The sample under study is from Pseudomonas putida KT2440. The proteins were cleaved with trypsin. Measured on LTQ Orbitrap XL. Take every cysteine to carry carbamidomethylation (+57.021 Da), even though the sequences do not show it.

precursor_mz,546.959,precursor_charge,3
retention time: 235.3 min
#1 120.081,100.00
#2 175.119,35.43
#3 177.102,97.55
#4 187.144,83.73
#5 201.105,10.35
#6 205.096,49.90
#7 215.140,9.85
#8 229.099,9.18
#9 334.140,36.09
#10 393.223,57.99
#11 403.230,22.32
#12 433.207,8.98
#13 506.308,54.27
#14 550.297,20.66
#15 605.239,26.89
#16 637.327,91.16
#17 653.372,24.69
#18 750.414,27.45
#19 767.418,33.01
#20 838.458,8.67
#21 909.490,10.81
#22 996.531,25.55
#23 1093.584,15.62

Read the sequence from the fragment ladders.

The precursor ion (m/z 546.959, charge 3+) has a neutral mass of 1637.855 Da.

Take water plus a proton (19.018) as the start and read the y series from the C-terminus:
y1 175.119: +156.101 = R
y3 393.223: +218.104 = maybe A + F; order not shown
y4 506.308: +113.085 = L/I
y5 653.372: +147.064 = F
y6 767.418: +114.046 = N
y7 838.458: +71.040 = A
y8 909.490: +71.032 = A
y9 996.531: +87.041 = S
y10 1093.584: +97.053 = P
Difference between MH+ and the last y ion: 545.28 = residues not identified by this step

b series, reading in from the N-terminus, initial value a proton (1.007):
b2 205.096: +204.089 = maybe F + G; order not shown
b3 334.140: +129.044 = E
b4 433.207: +99.067 = V

The complement of y 1093.584 lies 113.08 from b 433.207: L/I

Combined: {204.089}EVLPSAANFL{218.104}R. These steps give only the mass of each gap. I and L are not distinguished.

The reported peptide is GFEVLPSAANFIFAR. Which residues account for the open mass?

204.089: GF, 204.090 by calculation
218.104: FA, 218.106 by calculation
The peptide's calculated mass is 1637.857 Da.

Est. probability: 0.99
Identified fragments: F immonium = 120.081, y1 = 175.119, a2 = 177.102, b2 = 205.096, b3 = 334.140, y3 = 393.223, b4 = 433.207, y4 = 506.308, y5 = 653.372, y6 = 767.418, y7 = 838.458, y8 = 909.490, y9 = 996.531, y10 = 1093.584